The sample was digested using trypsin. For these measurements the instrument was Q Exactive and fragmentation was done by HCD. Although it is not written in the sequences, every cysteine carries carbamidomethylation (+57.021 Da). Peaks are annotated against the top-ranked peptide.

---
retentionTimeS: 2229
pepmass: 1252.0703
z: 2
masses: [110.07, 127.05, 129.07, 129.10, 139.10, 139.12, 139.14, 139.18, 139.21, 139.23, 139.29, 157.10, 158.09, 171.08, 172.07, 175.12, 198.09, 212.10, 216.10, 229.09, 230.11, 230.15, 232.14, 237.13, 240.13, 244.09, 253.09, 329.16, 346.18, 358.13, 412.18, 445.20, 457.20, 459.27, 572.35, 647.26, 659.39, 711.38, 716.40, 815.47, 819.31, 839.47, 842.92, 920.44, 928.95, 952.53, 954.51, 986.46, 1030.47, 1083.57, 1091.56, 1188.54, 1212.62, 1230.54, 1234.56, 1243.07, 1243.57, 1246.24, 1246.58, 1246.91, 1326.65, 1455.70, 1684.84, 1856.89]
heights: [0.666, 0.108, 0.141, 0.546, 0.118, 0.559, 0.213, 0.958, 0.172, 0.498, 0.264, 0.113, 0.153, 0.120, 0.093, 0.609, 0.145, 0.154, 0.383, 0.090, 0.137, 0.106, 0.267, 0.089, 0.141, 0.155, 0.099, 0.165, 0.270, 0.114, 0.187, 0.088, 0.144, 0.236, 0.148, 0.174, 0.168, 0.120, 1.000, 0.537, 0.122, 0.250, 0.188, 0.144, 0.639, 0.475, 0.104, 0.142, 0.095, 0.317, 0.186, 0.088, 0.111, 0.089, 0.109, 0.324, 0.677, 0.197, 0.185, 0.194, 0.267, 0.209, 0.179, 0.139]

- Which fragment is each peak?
  175.12 y1, 232.14 y2, 346.18 y3, 459.27 y4, 572.35 y5, 659.39 y6, 716.40 y7, 815.47 y8, 952.53 y9, 1083.57 y10, 1212.62 y11, 1326.65 y12, 1455.70 y13, 1684.84 y15, 842.92 y15++, 1856.89 y17, 928.95 y17++, 986.46 y18++, 129.07 b2, 230.11 b3, 445.20 b5, 647.26 b7, 819.31 b9, 158.09 y1-NH3, 329.16 y3-NH3, 920.44 y17-NH3++, 212.10 b3-H2O, 1243.07 precursor-H2O++, 1243.57 precursor-NH3++, 129.10 int. VG-CO, 157.10 int. VG, 172.07 int. NG, 198.09 int. TN-H2O, 216.10 int. TN, 230.15 int. TK, 237.13 int. HV, 244.09 int. EN, 110.07 imm(H)

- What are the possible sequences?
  {"GATNTSN(+0.98)GDTKENEMHVGSLLNGR": "99%"}